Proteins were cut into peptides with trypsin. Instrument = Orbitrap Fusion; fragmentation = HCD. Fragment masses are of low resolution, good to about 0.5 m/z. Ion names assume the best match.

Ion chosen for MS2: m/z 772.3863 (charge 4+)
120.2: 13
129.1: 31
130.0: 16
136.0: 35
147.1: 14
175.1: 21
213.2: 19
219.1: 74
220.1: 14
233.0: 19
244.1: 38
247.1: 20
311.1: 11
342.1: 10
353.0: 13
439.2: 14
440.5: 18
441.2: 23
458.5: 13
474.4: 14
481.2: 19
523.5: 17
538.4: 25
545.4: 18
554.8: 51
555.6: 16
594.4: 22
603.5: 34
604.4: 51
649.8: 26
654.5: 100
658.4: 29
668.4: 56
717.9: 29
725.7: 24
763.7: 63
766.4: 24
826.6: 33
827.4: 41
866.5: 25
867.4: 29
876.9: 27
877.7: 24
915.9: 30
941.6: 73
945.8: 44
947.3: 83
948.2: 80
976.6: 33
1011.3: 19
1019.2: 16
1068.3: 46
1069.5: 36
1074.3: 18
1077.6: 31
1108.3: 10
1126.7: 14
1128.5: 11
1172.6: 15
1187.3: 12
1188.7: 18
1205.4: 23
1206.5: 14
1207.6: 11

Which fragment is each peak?
y1 +R (175.1); y6 (826.6); y8 +NA (1011.3); y9 +G (1068.3); y10 +H (1205.4); y10^2 (603.5); y14^2 (827.4); y15^2 +V (876.9); y20^2 (1172.6); y22^3 +PR (866.5); b2 +FV (247.1); b9^2 (554.8); b10^2 +V (604.4); b11^2 +Q (668.4); b12^2 +V (717.9); b16^2 (941.6); y10-NH3 (1188.7); a2 (219.1); imm(Y) (136.0); y9+i (1069.5); y10+i (1206.5)

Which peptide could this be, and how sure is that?
- FVENPRHVEVQVFGDQHGNAVYLFER, probability 99%